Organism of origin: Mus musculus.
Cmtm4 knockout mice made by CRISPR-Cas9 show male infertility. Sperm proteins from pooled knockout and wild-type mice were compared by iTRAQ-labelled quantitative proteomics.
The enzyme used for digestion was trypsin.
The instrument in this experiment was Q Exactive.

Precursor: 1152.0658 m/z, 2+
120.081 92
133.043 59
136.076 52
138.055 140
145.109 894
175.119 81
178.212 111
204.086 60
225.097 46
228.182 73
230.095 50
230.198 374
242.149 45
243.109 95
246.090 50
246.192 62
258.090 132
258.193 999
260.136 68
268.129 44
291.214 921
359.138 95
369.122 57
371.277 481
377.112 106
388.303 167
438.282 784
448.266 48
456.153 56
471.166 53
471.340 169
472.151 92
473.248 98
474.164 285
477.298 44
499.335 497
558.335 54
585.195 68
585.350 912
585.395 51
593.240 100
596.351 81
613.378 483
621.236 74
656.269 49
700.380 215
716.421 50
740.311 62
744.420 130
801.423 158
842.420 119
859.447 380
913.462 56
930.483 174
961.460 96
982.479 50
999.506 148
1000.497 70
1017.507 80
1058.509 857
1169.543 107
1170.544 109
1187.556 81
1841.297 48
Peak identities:
* 291.214 = y1
* 438.282 = y2
* 585.350 = y3
* 700.380 = y4
* 801.423 = y5
* 961.460 = y6
* 1058.509 = y7
* 1187.556 = y8
* 258.193 = b1
* 371.277 = b2
* 499.335 = b3
* 613.378 = b4
* 744.420 = b5
* 859.447 = b6
* 930.483 = b7
* 1017.507 = b8
* 1169.543 = y8-H2O
* 596.351 = b4-NH3
* 842.420 = b6-NH3
* 913.462 = b7-NH3
* 999.506 = b8-H2O
* 1000.497 = b8-NH3
* 230.198 = a1
* 471.340 = a3
* 716.421 = a5
* 230.095 = int PC(cam)-CO
* 242.149 = int IQ
* 243.109 = int QN
* 246.090 = int NM
* 258.090 = int PC(cam)
* 359.138 = int PC(cam)T
* 377.112 = int C(cam)TD
* 474.164 = int PC(cam)TD
* 621.236 = int PC(cam)TDF
* 120.081 = Imm-F
* 133.043 = Imm-C(cam)
* 145.109 = intact tag
* 1170.544 = y8-H2O M+1
Peptide call: (itraq4)-LIQNMDASVEPC(cam)TDFFK(itraq4)
Assignment confidence: confident, 99%
Runners-up: nothing close
Modifications: an iTRAQ 4-plex tag on the N-terminus, carbamidomethylation on C12 and an iTRAQ 4-plex tag on K17 | Formula: C96[13C]6H159N23[15N]2O31S2 | Precursor mass error: -2.0 ppm | Share of listed intensity explained: 85% | Cleavages seen: 16 of 16 | Protein match: Neprilysin (Mme, Q61391) | Protein positions: 69-85 | Species: Mus musculus | Precursor neutral mass: 2302.117 Da | Residues the ladder does not order: none